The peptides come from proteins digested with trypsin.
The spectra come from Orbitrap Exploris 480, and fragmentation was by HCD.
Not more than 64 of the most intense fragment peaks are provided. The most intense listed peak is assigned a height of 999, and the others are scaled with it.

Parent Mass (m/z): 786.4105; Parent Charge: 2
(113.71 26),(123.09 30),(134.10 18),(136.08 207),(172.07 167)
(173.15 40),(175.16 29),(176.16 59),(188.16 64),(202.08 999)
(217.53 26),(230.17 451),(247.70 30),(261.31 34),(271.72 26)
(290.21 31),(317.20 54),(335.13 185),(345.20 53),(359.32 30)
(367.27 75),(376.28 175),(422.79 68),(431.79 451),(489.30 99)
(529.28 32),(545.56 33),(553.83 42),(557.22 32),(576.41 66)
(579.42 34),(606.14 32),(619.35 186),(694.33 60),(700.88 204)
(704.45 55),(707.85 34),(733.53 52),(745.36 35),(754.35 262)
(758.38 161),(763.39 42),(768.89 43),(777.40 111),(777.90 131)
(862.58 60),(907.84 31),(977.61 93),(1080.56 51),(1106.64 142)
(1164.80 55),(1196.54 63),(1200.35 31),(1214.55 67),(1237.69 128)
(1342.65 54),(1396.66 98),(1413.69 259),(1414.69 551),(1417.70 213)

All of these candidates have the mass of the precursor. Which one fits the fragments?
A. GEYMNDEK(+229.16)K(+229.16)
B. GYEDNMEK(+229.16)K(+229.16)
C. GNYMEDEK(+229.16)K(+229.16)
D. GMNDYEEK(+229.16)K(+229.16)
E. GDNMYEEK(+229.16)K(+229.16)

Candidate C. Matched b and y ions by option: 6 for A, 4 for B, 13 for C, 4 for D and 4 for E.

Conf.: 99%
Assigned peaks: 230.17 intact tag, 136.08 immonium Y, 700.88 y7 2+, 619.35 y6 2+, 335.13 b3, 376.28 y1, 172.07 b2, 1106.64 y5, 777.90 precursor-NH3 2+, 1237.69 y6, 777.40 precursor-H2O 2+, 489.30 y4 2+, 977.61 y4, 1196.54 b8, 862.58 y3, 733.53 y2, 553.83 y5 2+